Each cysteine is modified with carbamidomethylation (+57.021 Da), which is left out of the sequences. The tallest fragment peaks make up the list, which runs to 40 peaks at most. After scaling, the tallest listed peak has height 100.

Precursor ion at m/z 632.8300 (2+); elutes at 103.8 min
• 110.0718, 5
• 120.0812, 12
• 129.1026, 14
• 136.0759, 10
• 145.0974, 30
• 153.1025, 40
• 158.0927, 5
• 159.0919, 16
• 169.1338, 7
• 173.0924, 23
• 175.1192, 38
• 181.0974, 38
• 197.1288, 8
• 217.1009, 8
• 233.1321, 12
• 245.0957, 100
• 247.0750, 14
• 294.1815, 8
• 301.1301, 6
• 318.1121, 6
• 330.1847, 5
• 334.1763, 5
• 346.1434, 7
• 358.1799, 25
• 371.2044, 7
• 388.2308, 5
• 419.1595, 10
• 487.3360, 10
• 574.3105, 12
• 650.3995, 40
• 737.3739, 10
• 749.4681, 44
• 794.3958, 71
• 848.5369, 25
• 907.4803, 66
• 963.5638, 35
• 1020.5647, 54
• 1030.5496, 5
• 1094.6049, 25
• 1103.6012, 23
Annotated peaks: y(1) at 175.1192; y(3) at 388.2308; y(4) at 574.3105; y(5) at 737.3739; y(6) at 794.3958; y(7) at 907.4803; y(8) at 1020.5647; b(2) at 245.0957; b(3) at 358.1799; y(1)-NH3 at 158.0927; y(3)-NH3 at 371.2044; y(9)-CH4SO at 1103.6012; b(2)-CH4SO at 181.0974; b(3)-CH4SO at 294.1815; a(2) at 217.1009; a(3) at 330.1847; int WN at 301.1301; int LGY at 334.1763; imm(Y) at 136.0759; imm(W) at 159.0919
Peptide matches:
1. PM(+15.99)ILGYWNVR (0.99)
Modifications: oxidation on M2; Molecular formula: C59H89N15O14S; Theoretical neutral mass: 1263.6434 Da; Share of listed intensity explained: 58%; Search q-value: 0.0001

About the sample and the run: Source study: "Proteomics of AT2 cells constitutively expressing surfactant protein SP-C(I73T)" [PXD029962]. Sample species: Mus musculus. Protein cleavage by trypsin. The mass spectrometer used was Q Exactive HF, with HCD as the fragmentation method.